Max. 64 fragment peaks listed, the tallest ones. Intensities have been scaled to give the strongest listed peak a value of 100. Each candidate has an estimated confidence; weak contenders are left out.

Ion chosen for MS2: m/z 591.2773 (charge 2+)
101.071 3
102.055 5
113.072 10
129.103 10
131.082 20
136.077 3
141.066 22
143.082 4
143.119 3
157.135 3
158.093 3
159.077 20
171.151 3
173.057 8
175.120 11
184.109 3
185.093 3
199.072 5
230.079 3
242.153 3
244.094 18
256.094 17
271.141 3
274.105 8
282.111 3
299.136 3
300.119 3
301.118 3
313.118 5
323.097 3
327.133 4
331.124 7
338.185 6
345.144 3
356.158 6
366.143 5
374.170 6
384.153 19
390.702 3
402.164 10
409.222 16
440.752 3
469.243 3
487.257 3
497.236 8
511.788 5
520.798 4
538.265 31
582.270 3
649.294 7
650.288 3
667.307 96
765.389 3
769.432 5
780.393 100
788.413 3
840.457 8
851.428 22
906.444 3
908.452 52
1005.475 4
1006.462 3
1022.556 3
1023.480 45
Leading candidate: GTDGAIEEAYR - firm
Mods: none; Formula: C49H76N14O20; Calculated mass: 1180.5360 Da; Precursor error: +3.4 ppm; Share of listed intensity explained: 82%; Cleavages seen: 9 of 10; Protein match: cysteine synthase (C3Y92_06805, A0A4P6HZV0); Location: 120-130; Residues whose order the peaks leave open: G1-T2
Explained peaks:
| m/z | ion |
|---|---|
| 102.055 | E immonium |
| 131.082 | a2 |
| 136.077 | Y immonium |
| 141.066 | b2-H2O |
| 158.093 | y1-NH3 |
| 159.077 | b2 |
| 173.057 | int. DG |
| 175.120 | y1 |
| 242.153 | int. GAI |
| 244.094 | int. DGA |
| 256.094 | b3-H2O |
| 274.105 | b3 |
| 313.118 | b4-H2O |
| 331.124 | b4 |
| 338.185 | y2 |
| 345.144 | int. TDGA |
| 374.170 | a5 |
| 384.153 | b5-H2O |
| 390.702 | y6++ |
| 402.164 | b5 |
| 409.222 | y3 |
| 497.236 | b6-H2O |
| 538.265 | y4 |
| 582.270 | precursor-H2O++ |
| 649.294 | y5-H2O |
| 667.307 | y5 |
| 780.393 | y6 |
| 851.428 | y7 |
| 908.452 | y8 |
| 1005.475 | y9-H2O |
| 1006.462 | y9-NH3 |
| 1023.480 | y9 |

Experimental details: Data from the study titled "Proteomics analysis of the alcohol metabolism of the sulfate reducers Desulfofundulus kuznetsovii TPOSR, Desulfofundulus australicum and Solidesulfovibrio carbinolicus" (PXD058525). Protease: trypsin. Acquired on Orbitrap Exploris 480 with HCD.